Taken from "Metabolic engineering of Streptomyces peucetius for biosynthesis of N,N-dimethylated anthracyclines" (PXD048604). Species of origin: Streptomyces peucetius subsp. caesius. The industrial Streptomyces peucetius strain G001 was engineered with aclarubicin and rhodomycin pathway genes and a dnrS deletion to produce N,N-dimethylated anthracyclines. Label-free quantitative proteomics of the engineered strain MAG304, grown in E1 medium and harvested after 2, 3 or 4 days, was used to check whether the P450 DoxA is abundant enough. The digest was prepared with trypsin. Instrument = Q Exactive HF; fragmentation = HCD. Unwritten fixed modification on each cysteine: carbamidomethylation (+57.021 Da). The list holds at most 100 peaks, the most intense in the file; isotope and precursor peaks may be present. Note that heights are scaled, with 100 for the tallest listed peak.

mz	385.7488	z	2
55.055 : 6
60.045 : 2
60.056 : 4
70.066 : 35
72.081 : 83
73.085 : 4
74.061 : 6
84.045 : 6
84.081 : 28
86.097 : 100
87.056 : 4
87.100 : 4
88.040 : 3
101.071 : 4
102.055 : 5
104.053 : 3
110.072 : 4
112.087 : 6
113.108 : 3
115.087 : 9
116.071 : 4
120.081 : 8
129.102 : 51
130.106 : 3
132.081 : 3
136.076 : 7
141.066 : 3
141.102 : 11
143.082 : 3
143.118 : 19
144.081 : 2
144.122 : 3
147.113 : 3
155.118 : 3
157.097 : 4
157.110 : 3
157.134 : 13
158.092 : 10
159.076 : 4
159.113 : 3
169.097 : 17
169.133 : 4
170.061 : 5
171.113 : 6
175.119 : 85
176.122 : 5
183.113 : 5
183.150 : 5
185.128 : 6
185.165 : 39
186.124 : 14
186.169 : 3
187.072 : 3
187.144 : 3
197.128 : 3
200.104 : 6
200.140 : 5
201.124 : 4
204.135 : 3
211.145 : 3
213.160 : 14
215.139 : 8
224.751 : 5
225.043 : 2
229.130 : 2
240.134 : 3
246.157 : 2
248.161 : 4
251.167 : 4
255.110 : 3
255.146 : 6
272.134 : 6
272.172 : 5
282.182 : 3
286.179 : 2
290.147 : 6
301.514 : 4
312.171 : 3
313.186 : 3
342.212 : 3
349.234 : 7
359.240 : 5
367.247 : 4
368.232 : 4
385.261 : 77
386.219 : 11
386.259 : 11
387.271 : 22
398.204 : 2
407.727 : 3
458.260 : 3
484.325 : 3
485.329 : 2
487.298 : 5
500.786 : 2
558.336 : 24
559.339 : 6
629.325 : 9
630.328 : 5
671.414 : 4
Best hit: VLAQLAR
Conf.: 0.98
Elemental formula: C34H63N11O9
Share of listed intensity explained: 44%
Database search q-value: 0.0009
Measured neutral mass: 769.483 Da
Order not shown by the fragments: none
Assignments:
m/z 72.08: imm(V)
m/z 73.09: imm(V) 13C
m/z 84.05: imm(Q-NH3)
m/z 86.10: imm(L/I)
m/z 87.10: imm(L/I) 13C
m/z 101.07: imm(Q)
m/z 112.09: imm(R-NH3)
m/z 157.11: y1-H2O
m/z 157.13: internal-LA-CO
m/z 158.09: y1-NH3
m/z 175.12: y1
m/z 176.12: y1 13C
m/z 185.13: internal-LA
m/z 185.17: a2
m/z 186.17: a2 13C
m/z 200.10: internal-AQ
m/z 213.16: b2
m/z 229.13: y2-NH3
m/z 246.16: y2
m/z 313.19: internal-LAQ
m/z 342.21: y3-NH3
m/z 359.24: y3
m/z 487.30: y4
m/z 558.34: y5
m/z 559.34: y5 13C
m/z 671.41: y6